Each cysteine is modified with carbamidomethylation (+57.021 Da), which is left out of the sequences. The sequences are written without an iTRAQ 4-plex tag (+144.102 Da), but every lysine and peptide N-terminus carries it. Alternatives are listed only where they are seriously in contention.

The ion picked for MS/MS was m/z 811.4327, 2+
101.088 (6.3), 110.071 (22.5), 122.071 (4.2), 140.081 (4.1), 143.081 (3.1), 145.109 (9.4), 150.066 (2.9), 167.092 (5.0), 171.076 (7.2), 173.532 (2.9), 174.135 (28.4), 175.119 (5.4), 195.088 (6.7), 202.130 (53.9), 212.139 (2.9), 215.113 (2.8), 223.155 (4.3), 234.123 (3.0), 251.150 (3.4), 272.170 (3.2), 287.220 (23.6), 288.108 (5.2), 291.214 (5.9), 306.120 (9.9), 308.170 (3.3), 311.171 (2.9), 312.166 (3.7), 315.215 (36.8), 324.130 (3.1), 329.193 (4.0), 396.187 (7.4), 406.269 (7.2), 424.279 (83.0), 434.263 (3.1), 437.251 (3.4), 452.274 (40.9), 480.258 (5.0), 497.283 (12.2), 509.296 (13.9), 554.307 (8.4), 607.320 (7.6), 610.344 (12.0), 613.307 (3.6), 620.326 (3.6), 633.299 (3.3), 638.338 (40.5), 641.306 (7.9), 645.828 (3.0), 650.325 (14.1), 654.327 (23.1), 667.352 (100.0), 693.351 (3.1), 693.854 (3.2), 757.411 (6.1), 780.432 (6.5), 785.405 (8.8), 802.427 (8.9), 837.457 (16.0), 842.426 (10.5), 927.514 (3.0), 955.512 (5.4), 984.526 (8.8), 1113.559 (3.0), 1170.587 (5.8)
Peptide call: GLHGEFGLP[+15.9949]GPAGPR
Posterior probability: 0.90
Lower-ranked matches: nothing close
Share of listed intensity explained: 89%
Cleavages seen: 13 of 14
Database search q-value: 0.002
Species: Homo sapiens
Order not fixed by the main ion series: P11-A12
Labelled peaks: 110.071 = immonium H, 143.081 = int P[+15.9949]G-CO, 145.109 = whole tag, 167.092 = int HG-CO, 171.076 = int P[+15.9949]G, 174.135 = a1, 175.119 = y1, 195.088 = int HG, 202.130 = b1, 223.155 = int LH-CO, 251.150 = int LH, 272.170 = y2, 287.220 = a2, 306.120 = int HGE-H2O, 308.170 = int LHG, 312.166 = y3-NH3, 315.215 = b2, 324.130 = int HGE, 329.193 = y3, 396.187 = int P[+15.9949]GPAG, 424.279 = a3, 434.263 = b3-H2O, 452.274 = b3, 480.258 = y5-NH3, 497.283 = y5, 509.296 = b4, 554.307 = y6, 610.344 = a5, 620.326 = b5-H2O, 638.338 = b5, 650.325 = y7-NH3, 654.327 = y13^2+, 667.352 = y7, 757.411 = a6, 780.432 = y8, 785.405 = b6, 802.427 = precursor-H2O^2+, 837.457 = y9, 842.426 = b7, 927.514 = a8, 955.512 = b8, 984.526 = y10, 1113.559 = y11, 1170.587 = y12

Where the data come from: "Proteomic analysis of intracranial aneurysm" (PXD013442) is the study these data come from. The material is from Homo sapiens. Experimental condition: material: brain vessel tissue; groups in itraq mix: control and three intracranial aneurysm subgroups (pooled). Proteins were cut into peptides with trypsin. Instrument: LTQ Orbitrap (fragmentation by HCD).